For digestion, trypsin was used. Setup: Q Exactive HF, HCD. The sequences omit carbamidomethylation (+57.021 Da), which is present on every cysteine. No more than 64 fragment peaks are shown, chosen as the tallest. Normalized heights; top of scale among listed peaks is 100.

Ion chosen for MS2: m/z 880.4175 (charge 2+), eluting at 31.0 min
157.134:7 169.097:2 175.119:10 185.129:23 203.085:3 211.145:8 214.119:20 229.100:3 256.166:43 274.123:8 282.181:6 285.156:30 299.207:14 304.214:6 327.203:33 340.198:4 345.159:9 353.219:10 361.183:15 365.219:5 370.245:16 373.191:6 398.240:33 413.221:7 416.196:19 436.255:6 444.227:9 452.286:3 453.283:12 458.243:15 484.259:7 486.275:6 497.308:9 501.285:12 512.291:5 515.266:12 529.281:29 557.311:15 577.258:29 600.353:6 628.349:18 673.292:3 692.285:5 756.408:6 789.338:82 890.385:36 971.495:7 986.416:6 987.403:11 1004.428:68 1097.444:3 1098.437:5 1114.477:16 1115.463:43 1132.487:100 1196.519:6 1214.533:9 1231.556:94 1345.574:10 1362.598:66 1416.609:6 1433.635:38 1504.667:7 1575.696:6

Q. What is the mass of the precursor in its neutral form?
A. Neutral mass: 1758.820 Da; formula: (m/z − 1.00728) × 2.

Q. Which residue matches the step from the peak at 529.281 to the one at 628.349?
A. The residue matching the gap of 99.068 is valine (V), residue mass 99.068.

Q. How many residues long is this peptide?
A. 17 residues long.

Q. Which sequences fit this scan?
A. LAAAAMVQNTPDSEGER (very strong)

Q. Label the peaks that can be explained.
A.
157.134 → a2
175.119 → y1
185.129 → b2
203.085 → AM internal
214.119 → AAA internal
256.166 → b3
274.123 → AAM internal
285.156 → AAAA internal
299.207 → a4
327.203 → b4
345.159 → AAAM internal
361.183 → y3
370.245 → a5
373.191 → AAMV internal
398.240 → b5
501.285 → a6
529.281 → b6
577.258 → y5
600.353 → a7
628.349 → b7
673.292 → y12-NH3++
692.285 → y6
756.408 → b8
789.338 → y7
890.385 → y8
971.495 → b10
986.416 → y9-H2O
987.403 → y9-NH3
1004.428 → y9
1114.477 → y10-H2O
1115.463 → y10-NH3
1132.487 → y10
1214.533 → y11-NH3
1231.556 → y11
1345.574 → y12-NH3
1362.598 → y12
1416.609 → y13-NH3
1433.635 → y13
1504.667 → y14
1575.696 → y15

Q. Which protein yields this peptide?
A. 3-hydroxyacyl-CoA dehydrogenase (H16_A0602, Q0KE21), residues 121 to 137.